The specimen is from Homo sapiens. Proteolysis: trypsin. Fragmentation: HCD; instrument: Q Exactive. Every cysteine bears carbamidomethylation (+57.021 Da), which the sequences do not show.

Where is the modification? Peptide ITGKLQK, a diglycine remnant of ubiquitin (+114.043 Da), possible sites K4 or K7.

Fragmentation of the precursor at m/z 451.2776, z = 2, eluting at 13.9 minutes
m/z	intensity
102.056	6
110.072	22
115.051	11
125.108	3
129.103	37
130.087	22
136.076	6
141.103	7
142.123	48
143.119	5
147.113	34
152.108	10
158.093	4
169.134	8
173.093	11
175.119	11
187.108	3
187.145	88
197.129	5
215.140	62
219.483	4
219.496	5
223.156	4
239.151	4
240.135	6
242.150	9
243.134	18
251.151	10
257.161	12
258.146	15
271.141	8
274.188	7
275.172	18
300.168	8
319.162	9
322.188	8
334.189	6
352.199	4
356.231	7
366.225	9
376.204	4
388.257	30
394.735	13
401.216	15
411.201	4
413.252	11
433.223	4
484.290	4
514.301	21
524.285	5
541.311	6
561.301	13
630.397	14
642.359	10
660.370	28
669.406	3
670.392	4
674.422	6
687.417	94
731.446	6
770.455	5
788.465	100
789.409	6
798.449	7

Site assignment: K4 (ITGK[+114.0429]LQK). Compatible with y1 at 147.113, y3 at 388.257 and b4 at 514.301: K4. Not compatible: K7.

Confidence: secure
Fragment assignments: 147.113 [y1] | 275.172 [y2] | 388.257 [y3] | 630.397 [y4] | 687.417 [y5] | 788.465 [y6] | 394.735 [y6^2+] | 215.140 [b2] | 514.301 [b4] | 129.103 [y1-H2O] | 130.087 [y1-NH3] | 257.161 [y2-H2O] | 258.146 [y2-NH3] | 670.392 [y5-NH3] | 770.455 [y6-H2O] | 197.129 [b2-H2O] | 187.145 [a2] | 242.150 [internal-LQ] | 300.168 [internal-GK[+114.0429]] | 356.231 [internal-K[+114.0429]L] | 401.216 [internal-TGK[+114.0429]] | 413.252 [internal-GK[+114.0429]L] | 484.290 [internal-K[+114.0429]LQ] | 541.311 [internal-GK[+114.0429]LQ]